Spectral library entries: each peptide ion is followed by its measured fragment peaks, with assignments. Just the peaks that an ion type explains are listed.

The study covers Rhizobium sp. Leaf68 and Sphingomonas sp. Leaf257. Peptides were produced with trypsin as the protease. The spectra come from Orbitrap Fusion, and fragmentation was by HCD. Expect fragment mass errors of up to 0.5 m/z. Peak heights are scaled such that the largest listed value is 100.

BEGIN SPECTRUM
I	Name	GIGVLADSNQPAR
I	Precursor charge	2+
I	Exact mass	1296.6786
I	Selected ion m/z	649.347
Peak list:
	143.11: 23 a2+
	157.11: 24 y1-H2O+
	171.06: 17 b2+
	175.09: 11 y1+
	228.13: 51 b3+
	299.25: 54 a4+
	327.22: 37 b4+
	343.19: 35 y3+
	394.29: 6 y7++
	412.33: 15 a5+
	440.46: 8 b5+
	471.18: 7 y4+
	483.34: 7 a6+
	486.35: 8 y9++
	585.44: 12 y5+
	640.54: 12 prec-H2O++
	672.34: 35 y6+
	673.29: 11 y6+ isotope
	685.35: 9 a8+
	787.41: 62 y7+
	788.34: 11 y7+ isotope
	841.35: 6 y8-NH3+
	858.39: 100 y8+
	859.43: 21 y8+ isotope
	971.51: 74 y9+
	972.41: 22 y9+ isotope
	1127.61: 8 y11+
END SPECTRUM
P(correct): 0.99

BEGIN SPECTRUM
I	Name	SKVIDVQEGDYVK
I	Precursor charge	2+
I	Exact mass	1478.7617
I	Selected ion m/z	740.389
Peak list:
	129.10: 100 y1-H2O+
	136.09: 18 imm(Y)
	147.04: 26 y1+
	198.08: 19 b2-H2O+
	216.15: 91 b2+
	228.17: 10 y2-H2O+
	246.12: 7 y2+
	297.14: 59 b3-H2O+
	315.18: 61 b3+
	400.23: 11 a4+
	409.24: 19 y3+
	428.28: 28 b4+
	429.29: 9 b4+ isotope
	506.29: 9 y4-H2O+
	525.35: 11 b5-H2O+
	543.33: 19 b5+
	581.35: 17 y5+
	642.48: 20 b6+
	696.84: 18 y12++
	710.34: 22 y6+
	821.40: 17 y7-NH3+
	838.42: 14 y7+
	937.53: 49 y8+
	1052.50: 69 y9+
	1071.69: 7 b10+
	1165.61: 16 y10+
	1166.56: 10 y10+ isotope
	1264.71: 12 y11+
END SPECTRUM
P(correct): 0.99